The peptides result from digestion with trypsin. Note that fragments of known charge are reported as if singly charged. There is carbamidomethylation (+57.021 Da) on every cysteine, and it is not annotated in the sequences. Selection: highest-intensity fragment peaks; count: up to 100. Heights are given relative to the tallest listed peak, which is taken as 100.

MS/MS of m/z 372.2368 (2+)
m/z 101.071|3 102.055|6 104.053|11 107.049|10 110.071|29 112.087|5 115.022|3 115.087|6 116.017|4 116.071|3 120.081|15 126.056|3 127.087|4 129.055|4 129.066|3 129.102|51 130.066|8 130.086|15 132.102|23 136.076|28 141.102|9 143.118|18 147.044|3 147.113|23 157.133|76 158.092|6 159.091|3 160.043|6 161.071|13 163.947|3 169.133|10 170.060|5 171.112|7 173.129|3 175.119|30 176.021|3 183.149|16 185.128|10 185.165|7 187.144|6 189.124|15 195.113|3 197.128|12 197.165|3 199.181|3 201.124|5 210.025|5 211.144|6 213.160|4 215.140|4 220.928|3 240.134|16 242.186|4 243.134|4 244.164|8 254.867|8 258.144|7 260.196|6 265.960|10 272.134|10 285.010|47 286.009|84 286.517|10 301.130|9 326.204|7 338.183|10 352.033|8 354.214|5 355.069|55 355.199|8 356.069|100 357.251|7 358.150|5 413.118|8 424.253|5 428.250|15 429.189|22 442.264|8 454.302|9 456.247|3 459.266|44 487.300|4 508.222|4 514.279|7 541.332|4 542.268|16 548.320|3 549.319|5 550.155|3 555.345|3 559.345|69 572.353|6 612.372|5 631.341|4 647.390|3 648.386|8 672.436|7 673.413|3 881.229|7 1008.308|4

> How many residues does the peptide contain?
The peptide has 7 residues.

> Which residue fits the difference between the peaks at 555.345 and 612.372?
Peak-to-peak difference 57.027; matches glycine (G), residue mass 57.021.

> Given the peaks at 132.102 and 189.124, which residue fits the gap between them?
The distance between the peaks is 57.022, which fits the residue mass of glycine (G), 57.021.

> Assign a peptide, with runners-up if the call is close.
AIKELGL - strong

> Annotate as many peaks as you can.
ion	m/z
y1+	132.102
y2+	189.124
y5+	559.345
b2+	185.128
b4+	442.264
b5+	555.345
b6+	612.372
y2-H2O+	171.112
y5-H2O+	541.332
b4-H2O+	424.253
a2+	157.133
E immonium	102.055

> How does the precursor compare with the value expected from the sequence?
+0.2 ppm, based on a calculated m/z of 372.2367.

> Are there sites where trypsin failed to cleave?
The enzyme failed to cut after K3, giving a count of 1.